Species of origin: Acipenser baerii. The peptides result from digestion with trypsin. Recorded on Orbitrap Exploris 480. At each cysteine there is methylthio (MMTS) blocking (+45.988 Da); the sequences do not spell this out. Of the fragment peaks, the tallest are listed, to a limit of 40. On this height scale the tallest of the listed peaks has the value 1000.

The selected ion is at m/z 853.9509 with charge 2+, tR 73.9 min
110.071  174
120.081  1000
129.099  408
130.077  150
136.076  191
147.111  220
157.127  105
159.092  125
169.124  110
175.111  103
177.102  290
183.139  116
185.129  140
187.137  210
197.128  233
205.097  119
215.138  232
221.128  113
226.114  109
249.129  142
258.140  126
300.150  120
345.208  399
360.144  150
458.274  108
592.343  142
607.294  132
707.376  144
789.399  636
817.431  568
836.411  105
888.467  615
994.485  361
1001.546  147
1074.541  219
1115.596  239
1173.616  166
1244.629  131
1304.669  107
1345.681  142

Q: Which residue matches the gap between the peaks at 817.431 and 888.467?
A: It works out to 71.036, which fits alanine (A) (residue mass 71.037).

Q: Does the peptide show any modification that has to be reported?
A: None to report.

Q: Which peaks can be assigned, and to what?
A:
| m/z | ion |
|---|---|
| 120.081 | immonium F |
| 888.467 | y8 |
| 817.431 | y7 |
| 345.208 | y3 |
| 1115.596 | y10 |
| 197.128 | b2-H2O |
| 215.138 | b2 |
| 147.111 | y1 |
| 1001.546 | y9 |
| 1345.681 | y12 |
| 185.129 | int. IA |
| 607.294 | y5 |
| 1244.629 | y11 |

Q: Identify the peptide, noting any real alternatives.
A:
* LTFTENIAPICLPTK [confident, 99%]

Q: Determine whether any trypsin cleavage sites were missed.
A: No missed cleavages.

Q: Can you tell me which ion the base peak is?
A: The ion at m/z 120.081 is immonium F, corresponding to the immonium ion of phenylalanine.

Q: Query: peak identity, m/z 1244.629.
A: m/z 1244.629, ion y11, the last 11 residues (ENIAPICLPTK), charge 1+.